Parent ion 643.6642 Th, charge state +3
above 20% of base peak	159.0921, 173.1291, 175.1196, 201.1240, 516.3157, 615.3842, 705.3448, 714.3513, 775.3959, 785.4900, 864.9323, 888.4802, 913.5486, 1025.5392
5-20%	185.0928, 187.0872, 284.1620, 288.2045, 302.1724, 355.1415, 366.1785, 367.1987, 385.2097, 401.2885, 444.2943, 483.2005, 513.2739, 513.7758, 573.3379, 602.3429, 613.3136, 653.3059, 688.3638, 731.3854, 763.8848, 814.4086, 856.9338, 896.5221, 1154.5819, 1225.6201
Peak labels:
  175.1196 y_1
  288.2045 y_2
  602.3429 y_4
  731.3854 y_5
  714.3513 y_5-NH3
  159.0921 imm W
Proposed peptide: LGTLENK[+42.0106]DADVEWQLR, probability 90%
Monoisotopic mass: 1927.9640 Da
Intensity explained: 15%
Backbone bonds with an ion: 4 of 15
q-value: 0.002
Protein: U3 small nucleolar ribonucleoprotein protein IMP4 (IMP4, P53941)
Position in protein: 263-278
Taxon: Saccharomyces cerevisiae
Precursor neutral mass: 1927.971 Da
Order not shown by the fragments: L1-V11, W13-Q14

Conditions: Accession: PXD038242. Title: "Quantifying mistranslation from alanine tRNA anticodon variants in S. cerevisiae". Taxonomy: Saccharomyces cerevisiae. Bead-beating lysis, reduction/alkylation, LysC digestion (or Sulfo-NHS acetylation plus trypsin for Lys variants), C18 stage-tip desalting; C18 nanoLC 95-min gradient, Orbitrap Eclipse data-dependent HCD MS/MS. The sample: material: cells; medium: medium lacking leucine and uracil. Proteins were proteolysed with trypsin. These are HCD spectra acquired on Orbitrap Eclipse.